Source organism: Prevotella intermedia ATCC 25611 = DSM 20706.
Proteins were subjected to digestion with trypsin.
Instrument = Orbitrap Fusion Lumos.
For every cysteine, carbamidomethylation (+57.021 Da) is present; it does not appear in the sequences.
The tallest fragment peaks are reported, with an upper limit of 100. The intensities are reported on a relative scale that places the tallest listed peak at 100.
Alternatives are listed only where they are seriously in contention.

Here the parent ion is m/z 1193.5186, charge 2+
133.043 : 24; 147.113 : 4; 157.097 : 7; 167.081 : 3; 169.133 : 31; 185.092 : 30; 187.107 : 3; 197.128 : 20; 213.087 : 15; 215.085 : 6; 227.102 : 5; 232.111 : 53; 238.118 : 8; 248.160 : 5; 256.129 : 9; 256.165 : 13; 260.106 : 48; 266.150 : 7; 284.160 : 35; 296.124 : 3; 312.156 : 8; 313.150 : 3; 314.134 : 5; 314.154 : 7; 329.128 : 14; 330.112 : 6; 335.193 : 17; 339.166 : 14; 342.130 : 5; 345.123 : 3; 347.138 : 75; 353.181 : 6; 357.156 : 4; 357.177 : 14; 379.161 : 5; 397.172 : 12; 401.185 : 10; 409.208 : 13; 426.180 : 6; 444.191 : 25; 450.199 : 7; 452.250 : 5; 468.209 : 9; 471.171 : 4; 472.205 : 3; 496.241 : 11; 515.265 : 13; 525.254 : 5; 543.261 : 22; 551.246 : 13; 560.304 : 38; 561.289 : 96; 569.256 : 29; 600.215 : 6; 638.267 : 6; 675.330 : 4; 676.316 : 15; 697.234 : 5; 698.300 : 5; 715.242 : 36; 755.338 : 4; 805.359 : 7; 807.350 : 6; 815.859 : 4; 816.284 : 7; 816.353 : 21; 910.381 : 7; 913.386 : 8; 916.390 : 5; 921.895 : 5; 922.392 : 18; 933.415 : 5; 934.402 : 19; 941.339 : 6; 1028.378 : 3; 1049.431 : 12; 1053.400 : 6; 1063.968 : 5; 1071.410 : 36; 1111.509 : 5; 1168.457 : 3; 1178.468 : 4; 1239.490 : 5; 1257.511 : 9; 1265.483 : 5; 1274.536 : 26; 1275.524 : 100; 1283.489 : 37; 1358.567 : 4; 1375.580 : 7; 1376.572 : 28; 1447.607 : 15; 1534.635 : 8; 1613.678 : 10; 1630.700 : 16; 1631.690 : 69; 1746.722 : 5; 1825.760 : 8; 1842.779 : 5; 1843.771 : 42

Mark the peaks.
147.113 y1
248.160 y2
335.193 y3
561.289 y5
676.316 y6
805.359 y7
934.402 y8
1049.431 y9
1178.468 y10
1275.524 y11
638.267 y11++
1376.572 y12
1447.607 y13
1534.635 y14
1631.690 y15
816.353 y15++
1746.722 y16
1843.771 y17
922.392 y17++
1063.968 y20++
260.106 b2
347.138 b3
444.191 b4
543.261 b5
755.338 b7
1111.509 b11
1825.760 b17
916.390 y8-H2O
1257.511 y11-H2O
1358.567 y12-H2O
1613.678 y15-H2O
807.350 y15-H2O++
913.386 y17-H2O++
329.128 b3-H2O
426.180 b4-H2O
525.254 b5-H2O
133.043 a1
232.111 a2
515.265 a5
157.097 internal SP-CO
167.081 internal SP-H2O
169.133 internal PV-CO
185.092 internal SP
187.107 internal VS
197.128 internal PV
213.087 internal PD
227.102 internal PE
238.118 internal PSA-H2O
256.129 internal PSA
266.150 internal VSP-H2O
284.160 internal VSP
296.124 internal PQ[Deamidated]S-H2O
312.156 internal VPD
314.134 internal PQ[Deamidated]S
342.130 internal PED
357.177 internal PSAT
397.172 internal PDPS
409.208 internal PVPD
468.209 internal PDPSA
471.171 internal PEDE
569.256 internal PDPSAT
600.215 internal PEDEE
715.242 internal PEDEED

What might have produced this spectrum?
1) CVSPVPDPSATPEDEEDPQ[Deamidated]STK - strong, 85%

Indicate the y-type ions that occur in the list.
y1, y2, y3, y5, y6, y7, y8, y9, y10, y11, y12, y13, y14, y15, y16, y17 and y20.

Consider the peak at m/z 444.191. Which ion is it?
The peak at m/z 444.191 comes from b4, that is, the first 4 residues (CVSP), charge 1+.

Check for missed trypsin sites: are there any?
No.